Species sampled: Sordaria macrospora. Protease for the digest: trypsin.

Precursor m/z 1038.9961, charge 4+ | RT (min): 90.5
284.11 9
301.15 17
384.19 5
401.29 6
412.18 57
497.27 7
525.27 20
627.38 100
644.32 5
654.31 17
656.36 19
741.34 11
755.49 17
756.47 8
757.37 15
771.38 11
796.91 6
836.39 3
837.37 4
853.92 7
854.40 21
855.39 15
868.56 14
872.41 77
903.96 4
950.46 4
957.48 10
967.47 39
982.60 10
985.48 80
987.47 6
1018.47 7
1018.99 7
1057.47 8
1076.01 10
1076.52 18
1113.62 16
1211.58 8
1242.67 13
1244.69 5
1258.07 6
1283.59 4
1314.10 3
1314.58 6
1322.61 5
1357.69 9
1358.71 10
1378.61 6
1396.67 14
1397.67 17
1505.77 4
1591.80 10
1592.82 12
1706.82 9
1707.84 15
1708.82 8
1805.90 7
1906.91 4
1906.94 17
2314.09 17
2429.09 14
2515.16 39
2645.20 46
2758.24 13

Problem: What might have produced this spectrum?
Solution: (ac)-ATDKGLEDIPEGQIESNYDETVDSFDEMNLKPELLR - 0.99

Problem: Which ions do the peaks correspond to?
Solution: 301.15 internal DKG; 401.29 y3; 412.18 internal PEGQ; 525.27 internal PEGQI; 627.38 y5; 654.31 internal PEGQIE; 755.49 y6; 757.37 b7; 853.92 y14++; 854.40 b8-H2O; 868.56 y7; 872.41 b8; 957.48 a9; 967.47 b9-H2O; 982.60 y8; 985.48 b9; 1076.01 y18++; 1211.58 b11; 1242.67 y10; 1258.07 y21++; 1314.10 y22-NH3++; 1322.61 y22++; 1357.69 y11; 1396.67 b13; 1397.67 b13 13C; 1591.80 y13; 1592.82 y13 13C; 1706.82 y14; 1707.84 b16-H2O; 1708.82 b16-NH3; 1805.90 y15; 1906.94 y16; 2314.09 y19; 2429.09 b22-H2O; 2515.16 y21

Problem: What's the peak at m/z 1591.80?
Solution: mz=1591.80; ion=y13; description=the last 13 residues (SFDEMNLKPELLR), charge 1+

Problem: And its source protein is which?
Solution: ATP-dependent RNA helicase eIF4A (SMACR_00367, A0A8S8ZRD4), residues 2 to 37.

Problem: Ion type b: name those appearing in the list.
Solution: b7, b8, b9, b11 and b13.